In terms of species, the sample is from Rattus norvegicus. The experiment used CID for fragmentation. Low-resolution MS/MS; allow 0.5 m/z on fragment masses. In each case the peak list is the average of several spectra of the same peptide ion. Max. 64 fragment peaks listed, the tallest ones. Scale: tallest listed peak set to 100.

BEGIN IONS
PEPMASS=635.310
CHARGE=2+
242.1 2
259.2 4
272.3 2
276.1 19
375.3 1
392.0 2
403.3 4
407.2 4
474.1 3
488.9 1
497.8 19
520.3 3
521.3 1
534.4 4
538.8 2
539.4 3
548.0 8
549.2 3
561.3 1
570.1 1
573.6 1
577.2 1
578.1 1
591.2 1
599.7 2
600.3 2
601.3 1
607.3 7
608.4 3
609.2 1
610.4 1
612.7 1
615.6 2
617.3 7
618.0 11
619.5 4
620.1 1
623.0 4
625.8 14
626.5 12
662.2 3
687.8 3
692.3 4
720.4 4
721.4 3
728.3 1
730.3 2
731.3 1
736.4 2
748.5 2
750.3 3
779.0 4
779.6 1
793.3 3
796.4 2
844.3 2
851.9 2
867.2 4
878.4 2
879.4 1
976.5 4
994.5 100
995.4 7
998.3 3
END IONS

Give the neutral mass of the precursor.
Neutral mass: 1268.605 Da; formula: (m/z − 1.00728) × 2.

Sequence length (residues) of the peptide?
Its length is 10 residues.

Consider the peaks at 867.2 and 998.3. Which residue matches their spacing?
Measured gap 131.1 versus residue mass 131.0: a match to methionine (M).

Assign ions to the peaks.
272.3 -> y2; 403.3 -> y3; 534.4 -> y4; 796.4 -> y6; 994.5 -> y8; 497.8 -> y8++; 276.1 -> b2; 474.1 -> b4; 867.2 -> b7; 998.3 -> b8; 976.5 -> y8-H2O; 259.2 -> b2-NH3; 626.5 -> prec-H2O++; 995.4 -> y8 isotope

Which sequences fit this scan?
1. FQPTYVMMPR [99%]

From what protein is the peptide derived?
Plasma protease C1 inhibitor (Serping1, Q6P734), residues 395 to 404.

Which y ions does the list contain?
y2, y3, y4, y6 and y8.

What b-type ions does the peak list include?
b2, b4, b7 and b8.

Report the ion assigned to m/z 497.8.
The identity of the m/z 497.8 peak is y8++: the last 8 residues (PTYVMMPR), charge 2+.